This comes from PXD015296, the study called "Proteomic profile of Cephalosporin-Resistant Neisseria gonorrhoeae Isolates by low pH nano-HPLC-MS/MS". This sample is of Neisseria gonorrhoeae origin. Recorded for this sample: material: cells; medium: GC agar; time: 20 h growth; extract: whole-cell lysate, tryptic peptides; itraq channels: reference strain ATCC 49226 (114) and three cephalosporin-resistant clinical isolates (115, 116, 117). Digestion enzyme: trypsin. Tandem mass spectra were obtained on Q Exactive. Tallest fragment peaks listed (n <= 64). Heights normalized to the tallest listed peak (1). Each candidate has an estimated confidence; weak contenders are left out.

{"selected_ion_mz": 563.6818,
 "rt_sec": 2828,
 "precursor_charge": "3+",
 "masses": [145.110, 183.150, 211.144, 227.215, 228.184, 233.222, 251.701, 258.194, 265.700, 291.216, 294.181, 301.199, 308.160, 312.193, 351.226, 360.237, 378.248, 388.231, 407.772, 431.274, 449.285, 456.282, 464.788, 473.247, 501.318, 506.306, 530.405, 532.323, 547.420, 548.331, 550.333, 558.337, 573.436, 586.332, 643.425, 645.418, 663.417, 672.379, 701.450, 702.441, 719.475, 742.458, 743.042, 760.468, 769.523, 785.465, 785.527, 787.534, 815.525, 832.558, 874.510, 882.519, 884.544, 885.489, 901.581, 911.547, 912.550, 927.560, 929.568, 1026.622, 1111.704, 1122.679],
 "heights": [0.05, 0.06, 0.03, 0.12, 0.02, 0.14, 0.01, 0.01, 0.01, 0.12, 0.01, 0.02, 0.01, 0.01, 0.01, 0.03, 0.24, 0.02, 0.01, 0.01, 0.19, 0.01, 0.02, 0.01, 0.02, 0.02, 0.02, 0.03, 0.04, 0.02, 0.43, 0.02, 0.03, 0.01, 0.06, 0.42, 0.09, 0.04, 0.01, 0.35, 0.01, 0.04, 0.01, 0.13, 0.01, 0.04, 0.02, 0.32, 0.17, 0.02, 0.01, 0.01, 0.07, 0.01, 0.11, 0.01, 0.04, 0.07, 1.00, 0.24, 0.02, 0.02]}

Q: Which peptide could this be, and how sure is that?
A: (+144.10)-LK(+144.10)DGINPLTASK(+144.10)
ID confidence: confident
Runners-up: n/a

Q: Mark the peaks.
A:
m/z 291.216: y1 +K(+144.10)
m/z 378.248: y2 +S
m/z 449.285: y3 +A
m/z 550.333: y4 +T
m/z 663.417: y5 +L
m/z 760.468: y6 +P
m/z 874.510: y7 +N
m/z 258.194: b1 +(+144.10)-L
m/z 265.700: b2 2+ +K(+144.10)
m/z 645.418: b3 +D
m/z 702.441: b4 +G
m/z 815.525: b5 +I
m/z 929.568: b6 +N
m/z 1026.622: b7 +P
m/z 360.237: y2-H2O
m/z 431.274: y3-H2O
m/z 532.323: y4-H2O
m/z 742.458: y6-H2O
m/z 912.550: b6-NH3
m/z 456.282: b6-H2O 2+
m/z 1122.679: b8-NH3
m/z 787.534: a5
m/z 183.150: internal PL-CO
m/z 211.144: internal PL
m/z 294.181: internal PLT-H2O
m/z 312.193: internal PLT
m/z 388.231: internal K(+144.10)D
m/z 558.337: internal K(+144.10)DGI
m/z 145.110: cleaved tag

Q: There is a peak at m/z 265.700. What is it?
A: m/z 265.700 is labelled b2 2+, which refers to the first 2 residues (LK), charge 2+.

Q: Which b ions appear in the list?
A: b1, b2, b3, b4, b5, b6 and b7.

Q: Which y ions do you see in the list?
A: y1, y2, y3, y4, y5, y6 and y7.